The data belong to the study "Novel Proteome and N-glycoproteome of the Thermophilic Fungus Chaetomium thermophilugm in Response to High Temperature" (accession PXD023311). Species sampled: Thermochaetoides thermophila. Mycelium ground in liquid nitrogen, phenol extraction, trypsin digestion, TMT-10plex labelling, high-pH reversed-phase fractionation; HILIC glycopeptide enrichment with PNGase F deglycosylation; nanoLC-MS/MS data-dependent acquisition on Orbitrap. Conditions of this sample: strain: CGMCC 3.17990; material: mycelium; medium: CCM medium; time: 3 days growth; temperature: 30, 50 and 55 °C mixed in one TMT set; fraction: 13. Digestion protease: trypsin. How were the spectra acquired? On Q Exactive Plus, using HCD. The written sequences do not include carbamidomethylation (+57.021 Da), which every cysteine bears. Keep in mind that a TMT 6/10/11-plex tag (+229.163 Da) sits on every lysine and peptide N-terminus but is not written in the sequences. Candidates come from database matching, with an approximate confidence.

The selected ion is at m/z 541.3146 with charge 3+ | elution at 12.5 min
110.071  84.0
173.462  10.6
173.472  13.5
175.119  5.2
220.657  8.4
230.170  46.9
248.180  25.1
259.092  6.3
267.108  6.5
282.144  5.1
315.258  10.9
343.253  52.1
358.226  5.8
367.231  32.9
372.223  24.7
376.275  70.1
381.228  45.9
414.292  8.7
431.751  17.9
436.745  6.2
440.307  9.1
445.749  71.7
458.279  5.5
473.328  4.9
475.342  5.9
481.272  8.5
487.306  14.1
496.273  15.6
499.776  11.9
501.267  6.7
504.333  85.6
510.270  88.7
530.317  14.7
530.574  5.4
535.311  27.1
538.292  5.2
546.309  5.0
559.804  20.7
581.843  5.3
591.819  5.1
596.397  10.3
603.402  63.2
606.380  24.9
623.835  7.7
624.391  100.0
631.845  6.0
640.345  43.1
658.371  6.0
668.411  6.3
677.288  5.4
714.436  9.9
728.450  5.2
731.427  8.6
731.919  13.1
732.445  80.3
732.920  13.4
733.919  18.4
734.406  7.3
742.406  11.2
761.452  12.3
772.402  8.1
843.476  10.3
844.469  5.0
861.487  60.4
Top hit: LPPSHEEVQK
Posterior probability: 99%
Could also be: none
Modifications: only the fixed ones
Calculated monoisotopic mass: 1620.9241 Da
Precursor mass error: -1.3 ppm
Share of listed intensity explained: 78%
Bonds covered: 8 of 9
Source protein: Serine/threonine-protein phosphatase (CTHT_0067500, G0SGT5)
Neutral mass: 1620.922 Da
Peak annotations:
- immonium H, 110.071
- whole tag, 230.170
- internal EE, 259.092
- internal HE, 267.108
- internal PPS, 282.144
- a1, 315.258
- b1, 343.253
- b5-H2O++, 372.223
- y1, 376.275
- b5++, 381.228
- b6-H2O++, 436.745
- b2, 440.307
- b6++, 445.749
- y2-NH3, 487.306
- y6++, 499.776
- b7-H2O++, 501.267
- y2, 504.333
- b7++, 510.270
- precursor-H2O+++, 535.311
- b8++, 559.804
- y8++, 591.819
- a4, 596.397
- y3, 603.402
- b4-H2O, 606.380
- b9++, 623.835
- b4, 624.391
- y9++, 640.345
- internal PPSHEE, 677.288
- y4-H2O, 714.436
- y4, 732.445
- b5, 761.452
- y5-H2O, 843.476
- y5, 861.487